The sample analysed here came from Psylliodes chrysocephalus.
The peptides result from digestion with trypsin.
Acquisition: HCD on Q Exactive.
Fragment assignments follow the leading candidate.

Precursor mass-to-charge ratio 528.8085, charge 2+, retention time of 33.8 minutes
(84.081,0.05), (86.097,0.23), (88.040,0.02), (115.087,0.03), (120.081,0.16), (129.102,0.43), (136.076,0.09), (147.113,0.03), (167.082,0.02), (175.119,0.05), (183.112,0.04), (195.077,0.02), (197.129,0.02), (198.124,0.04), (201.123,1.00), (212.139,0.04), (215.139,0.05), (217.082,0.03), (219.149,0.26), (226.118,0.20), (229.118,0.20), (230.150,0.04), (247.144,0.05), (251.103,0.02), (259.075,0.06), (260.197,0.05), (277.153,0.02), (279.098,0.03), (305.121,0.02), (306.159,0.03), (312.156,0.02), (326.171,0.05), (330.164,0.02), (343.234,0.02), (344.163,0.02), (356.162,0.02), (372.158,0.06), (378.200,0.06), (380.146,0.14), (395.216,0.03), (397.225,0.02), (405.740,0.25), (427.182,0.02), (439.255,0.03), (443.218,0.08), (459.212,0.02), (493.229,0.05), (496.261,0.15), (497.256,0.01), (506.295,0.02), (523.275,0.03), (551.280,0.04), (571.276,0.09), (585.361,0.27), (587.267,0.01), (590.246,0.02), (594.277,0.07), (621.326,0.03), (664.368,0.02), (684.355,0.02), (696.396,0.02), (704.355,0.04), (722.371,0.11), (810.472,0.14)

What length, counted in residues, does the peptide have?
A total of 9 residues.

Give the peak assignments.
129.102 is y1-H2O, 585.361 is y5, 219.149 is a2, 405.740 is y7++, 86.097 is immonium L/I, 120.081 is immonium F, 810.472 is y7, 260.197 is y2, 326.171 is int(PVE), 84.081 is immonium K-NH3, 247.144 is b2, 551.280 is int(PQPVE), 439.255 is int(PVEI), 147.113 is y1, 664.368 is int(PQPVEI), 397.225 is y7-NH3++, 696.396 is y6-NH3

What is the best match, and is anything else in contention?
FVPQPVEIK [probable, 95%]

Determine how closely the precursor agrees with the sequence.
Error in ppm: +0.9 (calculated m/z 528.8080).

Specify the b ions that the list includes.
b2.

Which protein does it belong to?
non-specific serine/threonine protein kinase (PSYICH_LOCUS4557, A0A9P0CR31), residues 7928 to 7936.

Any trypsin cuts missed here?
No missed sites.